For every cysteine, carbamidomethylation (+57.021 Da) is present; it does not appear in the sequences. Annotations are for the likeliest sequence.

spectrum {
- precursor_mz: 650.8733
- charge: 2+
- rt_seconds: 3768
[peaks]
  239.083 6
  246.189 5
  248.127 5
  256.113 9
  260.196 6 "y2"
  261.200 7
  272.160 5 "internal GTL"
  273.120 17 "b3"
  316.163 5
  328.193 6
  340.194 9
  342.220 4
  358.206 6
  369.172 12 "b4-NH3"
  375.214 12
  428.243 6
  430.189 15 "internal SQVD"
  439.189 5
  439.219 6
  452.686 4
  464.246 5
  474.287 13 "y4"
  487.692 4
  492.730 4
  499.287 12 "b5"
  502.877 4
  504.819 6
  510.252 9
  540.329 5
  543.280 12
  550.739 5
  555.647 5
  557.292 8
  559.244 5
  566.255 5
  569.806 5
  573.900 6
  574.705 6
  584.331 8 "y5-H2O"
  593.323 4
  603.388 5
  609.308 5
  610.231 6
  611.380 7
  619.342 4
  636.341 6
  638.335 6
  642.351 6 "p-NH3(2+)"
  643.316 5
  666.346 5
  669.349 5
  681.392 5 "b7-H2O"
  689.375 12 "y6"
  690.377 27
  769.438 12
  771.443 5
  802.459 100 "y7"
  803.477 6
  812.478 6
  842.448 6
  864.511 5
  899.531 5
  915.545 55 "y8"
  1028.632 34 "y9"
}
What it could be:
  NGTLILSQVDIK, probability 99%
Modifications: none | Elemental formula: C57H101N15O19 | Calculated monoisotopic mass: 1299.7398 Da | Precursor error: -6.0 ppm | Bonds covered: 6 of 11 | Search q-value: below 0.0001 | Protein: Chromosome 28 C1orf131 homolog (C28H1orf131, A0A3Q1MJW8) | Location: 395-406 | Protein's organism: Bos taurus | Residues whose order the peaks leave open: N1-T3, S7-Q8, V9-D10, I11-K12

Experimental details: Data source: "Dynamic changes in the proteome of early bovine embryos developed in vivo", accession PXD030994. Taxonomy: Bos taurus. Experimental condition: strain: Holstein (donor dams); material: pooled embryos; setting: developed in vivo; time: blastocyst. The sample was digested using trypsin. Spectra were acquired on timsTOF Pro.